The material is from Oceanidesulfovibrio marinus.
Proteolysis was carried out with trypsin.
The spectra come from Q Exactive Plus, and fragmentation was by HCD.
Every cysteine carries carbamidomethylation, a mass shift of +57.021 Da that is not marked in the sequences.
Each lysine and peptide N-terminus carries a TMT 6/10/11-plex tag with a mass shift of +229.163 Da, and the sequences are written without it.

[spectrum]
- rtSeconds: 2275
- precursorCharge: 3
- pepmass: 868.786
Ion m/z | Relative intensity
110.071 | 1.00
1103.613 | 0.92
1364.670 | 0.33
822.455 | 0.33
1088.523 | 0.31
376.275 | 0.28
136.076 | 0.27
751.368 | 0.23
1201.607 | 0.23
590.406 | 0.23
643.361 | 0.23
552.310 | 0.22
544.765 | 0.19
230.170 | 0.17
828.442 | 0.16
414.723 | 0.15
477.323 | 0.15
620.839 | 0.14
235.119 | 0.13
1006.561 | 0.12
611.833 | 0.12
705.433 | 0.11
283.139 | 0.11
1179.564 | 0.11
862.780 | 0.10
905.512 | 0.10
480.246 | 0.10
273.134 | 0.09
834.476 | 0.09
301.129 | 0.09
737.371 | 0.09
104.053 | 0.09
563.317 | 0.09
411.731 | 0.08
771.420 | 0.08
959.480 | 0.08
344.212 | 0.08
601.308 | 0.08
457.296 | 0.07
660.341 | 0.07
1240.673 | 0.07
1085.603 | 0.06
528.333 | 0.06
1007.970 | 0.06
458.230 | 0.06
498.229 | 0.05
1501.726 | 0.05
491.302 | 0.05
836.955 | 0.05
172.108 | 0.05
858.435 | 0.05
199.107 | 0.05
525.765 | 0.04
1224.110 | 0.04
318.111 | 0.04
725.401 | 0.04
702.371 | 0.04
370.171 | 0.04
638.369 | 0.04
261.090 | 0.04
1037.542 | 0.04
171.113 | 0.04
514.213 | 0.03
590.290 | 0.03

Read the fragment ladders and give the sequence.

At charge 3+, a precursor m/z of 868.786 gives a neutral mass of 2603.336 Da.

y ions: C-terminus first, starting mass water plus a proton (19.018):
y1 376.275: +357.257 = K(+229.16)
y2 477.323: +101.048 = T
y3 590.406: +113.083 = L/I
y4 705.433: +115.027 = D
y5 834.476: +129.043 = E
y6 905.512: +71.036 = A
y7 1006.561: +101.049 = T
y8 1103.613: +97.052 = P
y9 1240.673: +137.060 = H
From the final y ion to the whole peptide (MH+): 1363.67 = residues left unassigned

Beginning at a proton (1.007), read the b ions from the N-terminus:
b1 344.212: +343.205 = N with the terminal +229.16
b2 457.296: +113.084 = L/I
b3 528.333: +71.037 = A
b4 643.361: +115.028 = D
b5 771.420: +128.059 = Q
b6 828.442: +57.022 = G
b7 959.480: +131.038 = M
b8 1088.523: +129.043 = E
b9 1201.607: +113.084 = L/I
b10 1364.670: +163.063 = Y
b11 1501.726: +137.056 = H

The spectrum is assigned to NLADQGMEIYHPTAEDLTK, calculated mass 2603.331 Da. Telling L from I takes more than these masses.

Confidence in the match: 99%
Interpreted peaks: 110.071: immonium H, 1103.613: y8, 1364.670: b10, 1088.523: b8, 376.275: y1, 136.076: immonium Y, 751.368: b11^2, 1201.607: b9, 590.406: y3, 643.361: b4, 552.310: y8^2, 230.170: tag ion, 828.442: b6, 477.323: y2, 620.839: y9^2, 235.119: internal HP, 1006.561: y7, 611.833: y9-H2O^2, 705.433: y4, 862.780: parent-H2O^3, 905.512: y6, 273.134: internal YH-CO, 834.476: y5, 301.129: internal YH, 104.053: immonium M, 771.420: b5, 959.480: b7, 344.212: b1, 457.296: b2, 1240.673: y9, 1085.603: y8-H2O, 528.333: b3, 1007.970: b16^2, 1501.726: b11, 199.107: internal PT, 318.111: internal GME, 702.371: y10^2, 261.090: internal ME, 171.113: internal PT-CO, 514.213: internal PTAED